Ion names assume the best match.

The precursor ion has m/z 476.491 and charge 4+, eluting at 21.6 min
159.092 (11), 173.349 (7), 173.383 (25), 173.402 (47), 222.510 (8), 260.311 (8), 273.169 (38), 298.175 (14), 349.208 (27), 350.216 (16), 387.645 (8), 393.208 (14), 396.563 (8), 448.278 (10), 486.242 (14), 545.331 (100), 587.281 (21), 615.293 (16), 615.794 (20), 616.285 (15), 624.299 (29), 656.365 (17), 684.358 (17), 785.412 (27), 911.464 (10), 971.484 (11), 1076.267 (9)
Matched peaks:
  349.208 y3+ +TTK
  448.278 y4+ +V
  545.331 y5+ +P
  273.169 y5++
  684.358 b5+
  785.412 b6+ +T
  393.208 b6++
  971.484 b7+ +W
  486.242 b7++
  587.281 b9++ +SD
  615.794 b10++ +G
  656.365 y6-NH3+
  298.175 PVT internal
  159.092 W immonium
Likeliest peptide: LRHNYTWSDGQPVTTK, confident
Modifications: none | Elemental formula: C84H127N25O26 | Bonds covered: 8 of 15 | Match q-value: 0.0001 | From protein: Bacterial extracellular solute-binding protein (FEAC_15970, A0A0D8FTR0) | Protein positions: 147-162 | Precursor neutral mass: 1901.935 Da | Residues whose order the peaks leave open: L1-Y5, S8-D9, T14-K16

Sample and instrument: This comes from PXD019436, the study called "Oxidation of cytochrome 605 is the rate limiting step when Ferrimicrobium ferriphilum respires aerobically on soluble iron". The sample originates from Ferrimicrobium acidiphilum DSM 19497. Conditions of this sample: run type: fraction series; strain: DSM 19497; material: cells; fraction: basic reverse phase fraction 09. Peptides were generated by digestion with trypsin. MS instrument: Orbitrap Fusion | fragmentation: HCD.